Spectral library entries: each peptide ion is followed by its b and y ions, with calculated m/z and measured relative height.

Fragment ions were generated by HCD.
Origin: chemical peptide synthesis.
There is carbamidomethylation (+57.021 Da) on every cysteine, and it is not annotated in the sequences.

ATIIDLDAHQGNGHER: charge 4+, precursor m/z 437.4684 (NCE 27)
173.092 (15%) [b(2)]
175.119 (4%) [y(1)]
286.176 (2%) [b(3)]
304.162 (2%) [y(2)]
335.825 (5%) [y(9)^3]
374.167 (1%) [y(10)^3]
411.862 (6%) [y(11)^3]
441.220 (2%) [y(3)]
450.204 (12%) [y(12)^3]
467.716 (11%) [y(8)^2]
481.904 (2%) [b(14)^3]
487.899 (13%) [y(13)^3]
498.242 (3%) [y(4)]
503.234 (18%) [y(9)^2]
560.748 (31%) [y(10)^2]
612.285 (2%) [y(5)]
617.290 (35%) [y(11)^2]
669.306 (11%) [y(6)]
674.803 (100%) [y(12)^2]
722.352 (1%) [b(14)^2]
731.345 (30%) [y(13)^2]
797.365 (12%) [y(7)]
934.424 (3%) [y(8)]
1120.488 (1%) [y(10)]

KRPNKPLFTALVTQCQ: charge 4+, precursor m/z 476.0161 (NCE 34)
147.076 (60%) [y(1)]
285.203 (10%) [b(2)]
307.107 (52%) [y(2)]
312.701 (3%) [b(5)^2]
361.227 (2%) [b(6)^2]
385.233 (4%) [b(10)^3]
417.769 (6%) [b(7)^2]
422.928 (3%) [b(11)^3]
435.166 (4%) [y(3)]
489.633 (8%) [b(13)^3]
491.303 (11%) [b(8)^2]
496.299 (5%) [b(4)]
536.213 (7%) [y(4)]
541.827 (11%) [b(9)^2]
577.346 (74%) [b(10)^2]
624.394 (10%) [b(5)]
633.888 (100%) [b(11)^2]
635.282 (3%) [y(5)]
683.422 (34%) [b(12)^2]
733.946 (6%) [b(13)^2]
797.975 (3%) [b(14)^2]
834.531 (5%) [b(7)]
981.599 (3%) [b(8)]
1082.647 (2%) [b(9)]
1153.684 (1%) [b(10)]

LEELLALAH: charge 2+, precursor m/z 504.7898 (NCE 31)
156.077 (47%) [y(1)]
227.114 (42%) [y(2)]
243.134 (100%) [b(2)]
262.663 (3%) [y(5)^2]
319.205 (1%) [y(6)^2]
340.198 (25%) [y(3)]
372.177 (43%) [b(3)]
411.235 (46%) [y(4)]
485.261 (10%) [b(4)]
524.319 (45%) [y(5)]
637.403 (27%) [y(6)]
669.382 (4%) [b(6)]
766.446 (61%) [y(7)]
895.488 (19%) [y(8)]

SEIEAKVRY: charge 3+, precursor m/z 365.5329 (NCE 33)
182.081 (5%) [y(1)]
217.082 (20%) [b(2)]
283.176 (8%) [y(4)^2]
318.695 (17%) [y(5)^2]
338.182 (21%) [y(2)]
383.216 (7%) [y(6)^2]
437.251 (55%) [y(3)]
439.758 (12%) [y(7)^2]
504.280 (1%) [y(8)^2]
565.346 (40%) [y(4)]
636.383 (100%) [y(5)]
765.425 (84%) [y(6)]
878.509 (1%) [y(7)]